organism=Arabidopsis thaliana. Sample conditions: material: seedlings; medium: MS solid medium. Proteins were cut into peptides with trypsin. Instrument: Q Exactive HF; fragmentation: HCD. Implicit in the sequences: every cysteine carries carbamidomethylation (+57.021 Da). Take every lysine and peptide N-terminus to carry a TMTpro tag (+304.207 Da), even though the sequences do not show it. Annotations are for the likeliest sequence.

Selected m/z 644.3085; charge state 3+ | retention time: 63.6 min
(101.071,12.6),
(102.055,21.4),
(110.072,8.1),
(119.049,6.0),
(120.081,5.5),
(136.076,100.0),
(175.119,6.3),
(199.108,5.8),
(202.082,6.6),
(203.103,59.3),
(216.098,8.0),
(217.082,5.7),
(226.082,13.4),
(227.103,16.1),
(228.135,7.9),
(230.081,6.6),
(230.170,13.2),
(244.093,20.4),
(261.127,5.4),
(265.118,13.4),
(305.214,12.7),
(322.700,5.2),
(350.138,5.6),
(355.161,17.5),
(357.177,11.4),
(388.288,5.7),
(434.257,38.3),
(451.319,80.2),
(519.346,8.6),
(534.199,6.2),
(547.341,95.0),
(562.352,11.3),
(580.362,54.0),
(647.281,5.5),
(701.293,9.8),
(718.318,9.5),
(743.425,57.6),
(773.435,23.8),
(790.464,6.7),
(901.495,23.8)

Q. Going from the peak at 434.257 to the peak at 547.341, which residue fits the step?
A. Gap of 113.084 observed, consistent with residue mass 113.084 for leucine or isoleucine (L/I).

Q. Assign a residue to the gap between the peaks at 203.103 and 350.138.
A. Observed difference: 147.035. Matching residue: methionine (M) with oxidation. Residue mass: 147.035.

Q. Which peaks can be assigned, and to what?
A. 101.071 imm. Q, 102.055 imm. E, 136.076 imm. Y, 199.108 int. PE-CO, 203.103 y2, 217.082 int. DT, 227.103 int. PE, 265.118 int. TY, 305.214 cleaved tag, 350.138 y3, 355.161 int. PEQ, 357.177 int. QID, 434.257 b1, 519.346 a2, 547.341 b2, 773.435 b4, 901.495 b5

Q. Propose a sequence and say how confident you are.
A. ELPEQIDTSTYM[Oxidation]PS, probability 90%

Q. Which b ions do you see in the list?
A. b1, b2, b4 and b5.